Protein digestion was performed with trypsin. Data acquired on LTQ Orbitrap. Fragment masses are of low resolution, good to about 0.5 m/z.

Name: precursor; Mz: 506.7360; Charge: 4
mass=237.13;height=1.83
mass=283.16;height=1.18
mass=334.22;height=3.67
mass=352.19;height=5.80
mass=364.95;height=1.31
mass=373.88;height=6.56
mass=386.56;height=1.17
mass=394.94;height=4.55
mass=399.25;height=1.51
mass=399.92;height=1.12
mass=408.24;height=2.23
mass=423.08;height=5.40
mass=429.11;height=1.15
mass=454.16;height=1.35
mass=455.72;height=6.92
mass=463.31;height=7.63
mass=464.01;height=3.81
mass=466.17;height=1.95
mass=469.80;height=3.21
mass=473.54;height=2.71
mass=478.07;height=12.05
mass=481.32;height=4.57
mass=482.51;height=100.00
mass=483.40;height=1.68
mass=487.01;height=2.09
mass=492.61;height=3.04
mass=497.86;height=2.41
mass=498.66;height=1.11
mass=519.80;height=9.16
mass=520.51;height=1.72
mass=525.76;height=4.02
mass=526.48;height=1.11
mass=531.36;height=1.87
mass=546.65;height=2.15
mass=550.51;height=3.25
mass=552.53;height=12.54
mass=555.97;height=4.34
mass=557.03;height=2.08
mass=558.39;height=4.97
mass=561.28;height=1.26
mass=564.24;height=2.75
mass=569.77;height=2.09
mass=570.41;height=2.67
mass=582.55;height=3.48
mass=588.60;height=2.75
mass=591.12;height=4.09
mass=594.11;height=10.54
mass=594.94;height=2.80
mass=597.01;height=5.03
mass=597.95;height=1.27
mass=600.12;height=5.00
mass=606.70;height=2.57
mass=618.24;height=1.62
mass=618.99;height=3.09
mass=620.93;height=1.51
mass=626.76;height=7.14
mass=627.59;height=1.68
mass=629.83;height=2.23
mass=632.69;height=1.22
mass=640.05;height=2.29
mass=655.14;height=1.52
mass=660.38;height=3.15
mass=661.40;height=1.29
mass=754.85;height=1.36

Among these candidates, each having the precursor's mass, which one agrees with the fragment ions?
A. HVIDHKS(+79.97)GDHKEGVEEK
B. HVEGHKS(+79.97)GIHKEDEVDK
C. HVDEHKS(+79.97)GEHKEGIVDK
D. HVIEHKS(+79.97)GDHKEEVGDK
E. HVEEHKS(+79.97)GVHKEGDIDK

Option: C; peptide: HVDEHKS(+79.97)GEHKEGIVDK. A count of matched b and y ions gives 8 for A, 9 for B, 21 for C, 8 for D and 10 for E.

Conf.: 99%
Marked peaks:
482.51,parent-H3PO4++++
552.53,y_14-H2O+++
594.11,b_16-H3PO4+++
352.19,b_3
481.32,b_4
334.22,b_3-H2O
660.38,y_6
408.24,b_7-H3PO4++
569.77,b_10-H3PO4++
661.40,y_6 13C